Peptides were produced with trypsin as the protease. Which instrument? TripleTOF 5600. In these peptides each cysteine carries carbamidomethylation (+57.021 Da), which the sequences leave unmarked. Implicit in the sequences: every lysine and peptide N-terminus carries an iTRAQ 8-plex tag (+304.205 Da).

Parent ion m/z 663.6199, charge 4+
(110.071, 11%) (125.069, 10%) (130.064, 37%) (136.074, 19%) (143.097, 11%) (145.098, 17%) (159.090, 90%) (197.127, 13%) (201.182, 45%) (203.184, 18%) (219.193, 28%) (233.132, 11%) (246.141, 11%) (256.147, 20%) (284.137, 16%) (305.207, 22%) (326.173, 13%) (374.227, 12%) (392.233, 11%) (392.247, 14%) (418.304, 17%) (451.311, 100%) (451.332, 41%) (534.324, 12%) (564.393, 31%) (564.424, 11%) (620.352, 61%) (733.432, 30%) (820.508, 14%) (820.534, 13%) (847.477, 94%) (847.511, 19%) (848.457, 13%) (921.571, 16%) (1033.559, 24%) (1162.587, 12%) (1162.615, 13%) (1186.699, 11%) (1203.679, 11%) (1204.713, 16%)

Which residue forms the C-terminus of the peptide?
Residue: lysine (K).

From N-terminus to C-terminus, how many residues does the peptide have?
It contains 18 residues.

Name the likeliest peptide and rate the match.
SLDLNWELTAPWTGAQIK - 99%

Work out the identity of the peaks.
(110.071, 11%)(?) (125.069, 10%)(?) (130.064, 37%)(?) (136.074, 19%)(?) (143.097, 11%)(?) (145.098, 17%)(?) (159.090, 90%)(immonium W) (197.127, 13%)(?) (201.182, 45%)(?) (203.184, 18%)(?) (219.193, 28%)(?) (233.132, 11%)(?) (246.141, 11%)(?) (256.147, 20%)(?) (284.137, 16%)(internal PW) (305.207, 22%)(?) (326.173, 13%)(?) (374.227, 12%)(?) (392.233, 11%)(?) (392.247, 14%)(b1) (418.304, 17%)(?) (451.311, 100%)(y1) (451.332, 41%)(?) (534.324, 12%)(?) (564.393, 31%)(y2) (564.424, 11%)(?) (620.352, 61%)(b3) (733.432, 30%)(b4) (820.508, 14%)(y5) (820.534, 13%)(?) (847.477, 94%)(b5) (847.511, 19%)(?) (848.457, 13%)(?) (921.571, 16%)(y6) (1033.559, 24%)(b6) (1162.587, 12%)(?) (1162.615, 13%)(b7) (1186.699, 11%)(y8-H2O) (1203.679, 11%)(?) (1204.713, 16%)(y8)

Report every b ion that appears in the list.
b1, b3, b4, b5, b6 and b7.